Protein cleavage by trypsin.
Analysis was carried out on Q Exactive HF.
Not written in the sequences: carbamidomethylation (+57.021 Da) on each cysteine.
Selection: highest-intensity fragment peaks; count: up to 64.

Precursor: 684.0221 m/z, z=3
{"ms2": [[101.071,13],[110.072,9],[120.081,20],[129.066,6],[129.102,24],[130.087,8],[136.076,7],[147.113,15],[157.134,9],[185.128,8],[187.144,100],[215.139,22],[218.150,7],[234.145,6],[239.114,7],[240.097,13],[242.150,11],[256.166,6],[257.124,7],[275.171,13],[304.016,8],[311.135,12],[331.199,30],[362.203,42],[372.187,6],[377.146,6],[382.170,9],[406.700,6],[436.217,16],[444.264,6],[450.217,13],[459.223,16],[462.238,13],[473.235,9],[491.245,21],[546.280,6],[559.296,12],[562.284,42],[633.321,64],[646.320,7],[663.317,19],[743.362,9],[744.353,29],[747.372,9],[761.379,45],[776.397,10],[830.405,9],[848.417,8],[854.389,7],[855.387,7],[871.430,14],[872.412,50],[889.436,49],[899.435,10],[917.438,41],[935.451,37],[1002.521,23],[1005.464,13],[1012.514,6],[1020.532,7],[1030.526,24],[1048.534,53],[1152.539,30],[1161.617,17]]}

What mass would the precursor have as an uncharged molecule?
By the relation M = (m/z − 1.00728) × 3, M is 2049.044 Da.

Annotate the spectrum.
101.071 = imm(Q); 129.066 = GA internal; 129.102 = y1-H2O; 130.087 = y1-NH3; 147.113 = y1; 218.150 = y2; 242.150 = IQ internal; 257.124 = QQ internal; 275.171 = y3; 362.203 = y4; 372.187 = y8-H2O^2; 436.217 = y9-H2O^2; 444.264 = b4; 459.223 = b9-H2O^2; 473.235 = y5-H2O; 491.245 = y5; 559.296 = b5; 562.284 = y6; 633.321 = y7; 646.320 = b6; 743.362 = y8-H2O; 744.353 = y8-NH3; 747.372 = b7; 761.379 = y8; 830.405 = b8-H2O; 848.417 = b8; 871.430 = y9-H2O; 872.412 = y9-NH3; 889.436 = y9; 917.438 = b9-H2O; 935.451 = b9; 1002.521 = y10; 1030.526 = b10-H2O; 1048.534 = b10; 1161.617 = b11

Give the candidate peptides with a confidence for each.
  KAMLDSTTSLIQQAAESGAK (firm, 99%)

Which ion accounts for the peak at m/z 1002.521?
m/z: 1002.521 | Ion: y10 | Description: the last 10 residues (IQQAAESGAK), charge 1+

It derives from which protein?
Hydrolase, carbon-nitrogen family (HCCG_01636, A0ABN0BE49), residues 20 to 39; it is shared, with other genes numbering 1.

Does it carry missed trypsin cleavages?
Cleavage was missed after K1, for a total of 1.